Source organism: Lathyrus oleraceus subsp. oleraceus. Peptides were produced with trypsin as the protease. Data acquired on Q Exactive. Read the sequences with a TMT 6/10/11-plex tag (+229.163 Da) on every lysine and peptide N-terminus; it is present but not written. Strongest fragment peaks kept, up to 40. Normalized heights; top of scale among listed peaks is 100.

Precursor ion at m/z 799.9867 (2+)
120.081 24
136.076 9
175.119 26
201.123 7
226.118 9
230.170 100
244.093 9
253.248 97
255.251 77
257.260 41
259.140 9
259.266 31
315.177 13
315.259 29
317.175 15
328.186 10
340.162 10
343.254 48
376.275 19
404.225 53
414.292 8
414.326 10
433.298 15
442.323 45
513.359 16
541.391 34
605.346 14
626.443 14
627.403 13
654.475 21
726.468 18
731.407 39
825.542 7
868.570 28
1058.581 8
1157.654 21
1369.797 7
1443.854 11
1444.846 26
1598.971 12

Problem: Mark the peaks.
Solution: 175.12 [y1]; 230.17 [cleaved tag]; 259.14 [y2-NH3]; 315.26 [a1]; 328.19 [IVD internal]; 343.25 [b1]; 404.23 [y3]; 414.33 [a2]; 442.32 [b2]; 541.39 [b3]; 654.48 [b4]; 731.41 [y6]; 868.57 [b6]; 1058.58 [y9]; 1157.65 [y10]; 1598.97 [precursor]

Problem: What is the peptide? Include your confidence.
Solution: LVVIVDVIDQTR
ID confidence: almost certain, 99%

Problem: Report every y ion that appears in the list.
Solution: y1, y3, y6, y9 and y10.

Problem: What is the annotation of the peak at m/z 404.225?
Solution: m/z 404.225 is labelled y3, which refers to the last 3 residues (QTR), charge 1+.

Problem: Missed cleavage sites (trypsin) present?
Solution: No missed sites.